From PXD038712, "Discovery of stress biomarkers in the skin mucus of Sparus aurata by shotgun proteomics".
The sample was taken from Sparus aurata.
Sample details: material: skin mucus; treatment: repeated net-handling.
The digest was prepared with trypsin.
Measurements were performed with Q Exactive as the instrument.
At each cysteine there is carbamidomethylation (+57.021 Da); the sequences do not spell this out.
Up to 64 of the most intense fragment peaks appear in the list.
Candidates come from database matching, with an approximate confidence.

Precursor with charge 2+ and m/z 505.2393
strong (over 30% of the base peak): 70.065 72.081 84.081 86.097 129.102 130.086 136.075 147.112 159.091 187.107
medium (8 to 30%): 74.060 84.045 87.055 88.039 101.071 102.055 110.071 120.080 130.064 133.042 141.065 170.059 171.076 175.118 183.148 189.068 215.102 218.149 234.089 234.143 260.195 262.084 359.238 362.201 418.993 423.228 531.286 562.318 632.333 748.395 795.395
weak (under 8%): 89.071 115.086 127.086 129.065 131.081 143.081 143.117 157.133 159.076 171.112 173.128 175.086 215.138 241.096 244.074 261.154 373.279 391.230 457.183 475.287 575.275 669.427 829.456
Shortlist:
#1 CTWSLGASK (probable)
Molecular formula: C43H68N12O14S; Theoretical neutral mass: 1008.4699 Da; Intensity explained: 40%; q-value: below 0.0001; Source protein: Cystathionine beta-synthase (CBS, A0A671XCX4); Residues: 76-84; Precursor neutral mass: 1008.464 Da
Fragment annotation: {"147.112": "y1", "234.143": "y2", "362.201": "y4", "475.287": "y5", "562.318": "y6", "748.395": "y7", "262.084": "b2", "129.102": "y1-H2O", "130.086": "y1-NH3", "244.074": "b2-H2O", "133.042": "a1", "234.089": "a2", "74.060": "Imm-T", "84.081": "Imm-K-NH3", "86.097": "Imm-L/I", "159.091": "Imm-W"}